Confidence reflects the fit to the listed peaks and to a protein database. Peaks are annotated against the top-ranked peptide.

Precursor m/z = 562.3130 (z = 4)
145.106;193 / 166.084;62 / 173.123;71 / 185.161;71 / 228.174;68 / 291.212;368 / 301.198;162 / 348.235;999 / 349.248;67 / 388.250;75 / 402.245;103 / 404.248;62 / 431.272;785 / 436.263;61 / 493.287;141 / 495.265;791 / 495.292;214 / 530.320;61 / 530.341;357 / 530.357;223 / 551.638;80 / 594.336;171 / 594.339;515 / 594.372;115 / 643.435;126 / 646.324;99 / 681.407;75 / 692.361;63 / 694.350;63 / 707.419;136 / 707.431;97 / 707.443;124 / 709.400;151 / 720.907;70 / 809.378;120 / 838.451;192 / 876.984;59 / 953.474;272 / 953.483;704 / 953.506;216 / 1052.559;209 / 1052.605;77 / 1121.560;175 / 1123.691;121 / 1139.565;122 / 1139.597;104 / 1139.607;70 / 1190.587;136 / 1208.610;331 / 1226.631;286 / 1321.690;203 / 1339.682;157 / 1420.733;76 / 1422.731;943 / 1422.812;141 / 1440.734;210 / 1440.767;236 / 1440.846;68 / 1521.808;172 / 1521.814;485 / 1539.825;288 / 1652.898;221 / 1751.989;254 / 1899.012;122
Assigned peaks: y1 (291.212), y2 (348.235), y3 (495.265), y4 (594.339), y5 (707.419), b3 (709.400), b4 (838.451), b5 (953.483), b6 (1052.559), b7 (1139.597), b8 (1226.631), b9 (1339.682), b10 (1440.734), b11 (1539.825), b12 (1652.898), b13 (1751.989), b14 (1899.012), y3-CH4SO (431.272), y4-CH4SO (530.341), b7-H2O (1121.560), b8-H2O (1208.610), b9-H2O (1321.690), b10-H2O (1422.731), b11-H2O (1521.808), a3 (681.407), K[+144.1021]E internal (402.245)
Shortlist:
* [+144.1021]-YK[+144.1021]EEDVSSLTVLVM[+15.9949]GK[+144.1021] (prob. 99%)
PTMs: an iTRAQ 4-plex tag on the N-terminus, an iTRAQ 4-plex tag on K2, oxidation on M14 and an iTRAQ 4-plex tag on K16 | Calculated mass: 2245.2241 Da | Intensity explained: 65% | Source protein: Translocase of chloroplast 34, chloroplastic (TOC34, Q38906) | Organism: Arabidopsis thaliana | Observed mass: 2245.223 Da | Residues the ladder does not order: Y1-E3

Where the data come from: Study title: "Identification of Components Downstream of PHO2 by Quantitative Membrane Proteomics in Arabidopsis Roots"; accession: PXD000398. Species of origin: Arabidopsis thaliana. Root membrane proteins were digested with trypsin, labelled with iTRAQ 4-plex and fractionated by SCX. LC-MS/MS ran on a Waters Q-TOF Premier (replicate 1) or an AB SCIEX TripleTOF 5600 (replicates 2 and 3). Enzyme used for proteolysis: trypsin. The experiment used TripleTOF 5600 as its mass spectrometer.